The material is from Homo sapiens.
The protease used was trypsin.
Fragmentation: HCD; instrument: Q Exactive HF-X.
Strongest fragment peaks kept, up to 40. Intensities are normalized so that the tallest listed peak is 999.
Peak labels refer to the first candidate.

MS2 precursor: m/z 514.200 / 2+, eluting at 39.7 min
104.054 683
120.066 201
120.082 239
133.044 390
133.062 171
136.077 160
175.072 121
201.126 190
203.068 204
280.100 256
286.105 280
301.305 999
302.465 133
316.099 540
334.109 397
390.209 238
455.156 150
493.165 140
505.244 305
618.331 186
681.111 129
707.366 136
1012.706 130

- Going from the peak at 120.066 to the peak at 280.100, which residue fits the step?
  The spacing of 160.034 matches cysteine (C) with carbamidomethylation, whose residue mass is 160.031.

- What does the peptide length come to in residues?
  Length: 8 residues.

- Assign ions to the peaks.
  120.066: y1, 280.100: y2, 203.068: b2, 334.109: b3, 316.099: b3-H2O, 175.072: a2, 104.054: immonium M, 133.044: immonium C(cam)

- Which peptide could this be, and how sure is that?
  DSMIWDC[Carbamidomethyl]T
Confidence: good, 95%
Alternative assignments: -